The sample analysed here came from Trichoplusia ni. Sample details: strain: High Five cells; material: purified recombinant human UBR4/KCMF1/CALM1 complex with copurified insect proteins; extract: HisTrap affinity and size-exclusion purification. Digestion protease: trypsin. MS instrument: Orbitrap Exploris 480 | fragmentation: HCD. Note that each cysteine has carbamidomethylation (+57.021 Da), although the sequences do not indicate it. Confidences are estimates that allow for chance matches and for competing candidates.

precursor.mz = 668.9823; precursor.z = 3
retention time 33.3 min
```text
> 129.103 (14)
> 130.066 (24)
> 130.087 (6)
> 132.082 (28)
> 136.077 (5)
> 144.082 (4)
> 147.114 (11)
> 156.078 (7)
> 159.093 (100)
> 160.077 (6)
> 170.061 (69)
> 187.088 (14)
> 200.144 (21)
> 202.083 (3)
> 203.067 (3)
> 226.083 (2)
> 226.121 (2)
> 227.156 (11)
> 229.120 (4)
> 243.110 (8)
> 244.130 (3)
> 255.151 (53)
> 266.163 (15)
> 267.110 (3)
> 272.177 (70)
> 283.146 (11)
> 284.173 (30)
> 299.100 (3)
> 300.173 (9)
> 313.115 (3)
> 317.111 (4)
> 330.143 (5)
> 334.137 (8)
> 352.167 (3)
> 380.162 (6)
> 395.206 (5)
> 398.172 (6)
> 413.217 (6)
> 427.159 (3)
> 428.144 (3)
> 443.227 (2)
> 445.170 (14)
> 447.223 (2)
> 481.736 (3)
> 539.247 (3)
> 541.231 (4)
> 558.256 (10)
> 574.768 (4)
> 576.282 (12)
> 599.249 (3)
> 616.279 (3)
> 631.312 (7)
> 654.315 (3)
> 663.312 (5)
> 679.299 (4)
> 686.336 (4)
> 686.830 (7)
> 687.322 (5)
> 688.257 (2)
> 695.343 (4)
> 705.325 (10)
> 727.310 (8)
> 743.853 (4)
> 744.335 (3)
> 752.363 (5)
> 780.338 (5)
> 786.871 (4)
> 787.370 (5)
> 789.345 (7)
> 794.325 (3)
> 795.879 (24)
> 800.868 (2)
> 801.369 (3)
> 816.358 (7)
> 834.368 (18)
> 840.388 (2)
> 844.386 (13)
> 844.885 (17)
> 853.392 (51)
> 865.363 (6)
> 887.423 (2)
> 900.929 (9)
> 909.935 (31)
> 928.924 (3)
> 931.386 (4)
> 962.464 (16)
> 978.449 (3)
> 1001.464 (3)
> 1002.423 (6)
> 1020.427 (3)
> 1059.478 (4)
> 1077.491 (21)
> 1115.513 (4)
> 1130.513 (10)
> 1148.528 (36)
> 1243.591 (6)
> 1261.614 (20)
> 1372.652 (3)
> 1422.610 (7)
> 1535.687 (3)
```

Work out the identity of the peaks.
y1+ +K	147.114
y2+ +H	284.173
y3+ +E	413.217
y4+ +Y	576.282
y5+ +E	705.325
y6+ +E	834.368
y7+ +K	962.464
y7++	481.736
y8+ +D	1077.491
y8++	539.247
y9+ +A	1148.528
y9++	574.768
y10+ +L	1261.614
y10++	631.312
y11++ +Q	695.343
y12++ +N	752.363
y13++ +S	795.879
y14++ +D	853.392
y15++ +L	909.935
b2+ +WL	300.173
b5+ +DSN	616.279
b6+ +Q	744.335
y1-H2O+	129.103
y1-NH3+	130.087
y2-H2O+	266.163
y3-H2O+	395.206
y6-H2O+	816.358
y8-H2O+	1059.478
y9-H2O+	1130.513
y11-NH3+	1372.652
y11-H2O++	686.336
y11-NH3++	686.830
y12-NH3++	743.853
y13-H2O++	786.871
y13-NH3++	787.370
y14-H2O++	844.386
y14-NH3++	844.885
y15-H2O++	900.929
b5-NH3+	599.249
b6-NH3+	727.310
b7-NH3+	840.388
a2+	272.177
precursor-NH3+++	663.312
internal-SN	202.083
internal-DS	203.067
internal-LD	229.120
internal-NQ	243.110
internal-DK	244.130
internal-EH	267.110
internal-DSN-H2O	299.100
internal-DSN	317.111
internal-SNQ	330.143
internal-SNQL	443.227
internal-DSNQ	445.170
immonium Y	136.077
immonium W	159.093

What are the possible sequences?
WLDSNQLADKEEYEHK, probability 99%

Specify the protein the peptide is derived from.
Heat shock 70 kDa protein cognate 4 (LOC113506423, A0A7E5WY23), residues 582 to 597; the same sequence is also encoded elsewhere (other genes: 2).

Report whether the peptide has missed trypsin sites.
1 (after K10).

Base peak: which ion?
m/z: 159.093 | Ion: immonium W | Description: the immonium ion of tryptophan